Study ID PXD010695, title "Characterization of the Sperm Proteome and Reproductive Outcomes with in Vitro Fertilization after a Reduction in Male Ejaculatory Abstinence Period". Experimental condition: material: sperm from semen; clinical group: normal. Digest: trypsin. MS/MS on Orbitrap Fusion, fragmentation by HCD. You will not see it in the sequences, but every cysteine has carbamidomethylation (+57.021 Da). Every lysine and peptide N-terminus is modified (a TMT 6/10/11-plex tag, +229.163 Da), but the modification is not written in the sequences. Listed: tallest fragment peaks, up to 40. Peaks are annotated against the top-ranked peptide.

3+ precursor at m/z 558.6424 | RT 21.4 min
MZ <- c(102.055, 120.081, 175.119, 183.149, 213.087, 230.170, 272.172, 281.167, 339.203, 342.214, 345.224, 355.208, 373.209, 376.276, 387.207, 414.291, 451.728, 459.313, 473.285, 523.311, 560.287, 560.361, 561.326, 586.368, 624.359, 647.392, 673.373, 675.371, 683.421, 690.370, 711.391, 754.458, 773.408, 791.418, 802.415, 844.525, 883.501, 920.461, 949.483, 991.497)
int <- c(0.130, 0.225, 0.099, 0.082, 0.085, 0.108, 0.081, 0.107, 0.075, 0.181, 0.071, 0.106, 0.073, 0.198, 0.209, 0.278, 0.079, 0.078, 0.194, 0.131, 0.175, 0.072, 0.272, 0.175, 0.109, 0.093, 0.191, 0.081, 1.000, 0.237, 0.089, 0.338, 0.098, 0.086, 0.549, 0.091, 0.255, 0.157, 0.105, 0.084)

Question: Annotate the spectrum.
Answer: y1 = 175.12 | y3 = 345.22 | y4 = 473.29 | y5 = 586.37 | y6 = 683.42 | y6(2+) = 342.21 | y7 = 754.46 | y8 = 883.50 | b2 = 414.29 | b3 = 561.33 | b4 = 690.37 | b5 = 791.42 | b6 = 920.46 | b7 = 991.50 | b5-H2O = 773.41 | int(PLQ) = 339.20 | imm E = 102.06 | intact tag = 230.17

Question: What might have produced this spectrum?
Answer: ALM[+15.9949]ETEAPLQVAR
Confidence in the match: almost certain, 99%
Not ruled out: -